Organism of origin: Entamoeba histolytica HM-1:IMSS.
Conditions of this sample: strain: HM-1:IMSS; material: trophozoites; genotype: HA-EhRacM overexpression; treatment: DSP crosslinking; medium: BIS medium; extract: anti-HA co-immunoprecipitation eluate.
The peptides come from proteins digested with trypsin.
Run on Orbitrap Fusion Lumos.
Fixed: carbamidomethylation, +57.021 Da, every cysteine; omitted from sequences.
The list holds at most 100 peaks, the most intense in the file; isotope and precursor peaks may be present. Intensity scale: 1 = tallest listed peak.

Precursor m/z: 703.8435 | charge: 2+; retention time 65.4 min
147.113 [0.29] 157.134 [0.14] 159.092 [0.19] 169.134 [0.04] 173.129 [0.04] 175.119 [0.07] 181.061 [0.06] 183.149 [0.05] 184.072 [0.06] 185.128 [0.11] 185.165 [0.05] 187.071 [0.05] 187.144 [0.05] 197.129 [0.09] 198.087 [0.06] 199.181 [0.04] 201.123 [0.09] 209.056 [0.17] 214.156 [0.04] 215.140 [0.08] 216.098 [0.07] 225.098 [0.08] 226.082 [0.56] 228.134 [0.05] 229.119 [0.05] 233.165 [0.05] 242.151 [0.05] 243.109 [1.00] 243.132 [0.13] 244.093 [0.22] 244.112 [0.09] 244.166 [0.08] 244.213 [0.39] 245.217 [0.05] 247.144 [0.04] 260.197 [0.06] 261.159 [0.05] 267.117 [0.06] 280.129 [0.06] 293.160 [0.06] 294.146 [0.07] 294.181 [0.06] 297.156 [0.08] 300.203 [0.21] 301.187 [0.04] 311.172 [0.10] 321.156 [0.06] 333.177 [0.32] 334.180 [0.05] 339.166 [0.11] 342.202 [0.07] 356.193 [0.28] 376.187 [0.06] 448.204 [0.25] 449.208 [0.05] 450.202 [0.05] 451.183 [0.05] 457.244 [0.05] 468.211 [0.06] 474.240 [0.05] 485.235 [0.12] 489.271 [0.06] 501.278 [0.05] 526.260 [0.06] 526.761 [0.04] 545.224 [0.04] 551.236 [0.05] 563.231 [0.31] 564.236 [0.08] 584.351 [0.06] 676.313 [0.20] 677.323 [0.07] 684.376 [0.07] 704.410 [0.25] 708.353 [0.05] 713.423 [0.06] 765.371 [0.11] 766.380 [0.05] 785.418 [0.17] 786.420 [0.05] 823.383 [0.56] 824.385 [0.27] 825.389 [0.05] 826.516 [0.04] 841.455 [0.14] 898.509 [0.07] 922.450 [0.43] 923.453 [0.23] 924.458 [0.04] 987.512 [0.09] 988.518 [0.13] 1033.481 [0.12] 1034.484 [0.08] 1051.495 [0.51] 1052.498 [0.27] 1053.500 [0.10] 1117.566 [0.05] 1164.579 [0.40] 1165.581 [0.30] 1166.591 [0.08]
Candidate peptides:
#1 NQLEVFIDDGEK (prob. 99%)
Modifications: none | Formula: C61H95N15O23 | Share of listed intensity explained: 63% | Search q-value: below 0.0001 | Source protein: RNA helicase (EHI_151600, C4LSK1) | Position in protein: 237-248 | Protein's organism: Entamoeba histolytica | Measured neutral mass: 1405.672 Da
Identified fragments: 147.113: y1; 187.071: internal GE; 201.123: internal EV-CO; 214.156: internal QL-CO; 215.140: internal LE-CO; 225.098: b2-H2O; 226.082: b2-NH3; 229.119: internal EV; 233.165: internal FI-CO; 242.151: internal QL; 243.109: b2; 243.132: internal LE; 244.112: b2 isotope; 247.144: internal VF; 261.159: internal FI; 333.177: y3; 334.180: y3 isotope; 339.166: b3-NH3; 342.202: internal LEV; 356.193: b3; 376.187: internal EVF; 448.204: y4; 449.208: y4 isotope; 457.244: a4; 468.211: b4-NH3; 485.235: b4; 489.271: internal LEVF; 545.224: y5-H2O; 563.231: y5; 564.236: y5 isotope; 676.313: y6; 823.383: y7; 824.385: y7 isotope; 825.389: y7 2nd isotope; 922.450: y8; 923.453: y8 isotope; 924.458: y8 2nd isotope; 1033.481: y9-H2O; 1034.484: y9-H2O isotope; 1051.495: y9; 1052.498: y9 isotope; 1053.500: y9 2nd isotope; 1164.579: y10; 1165.581: y10 isotope; 1166.591: y10 2nd isotope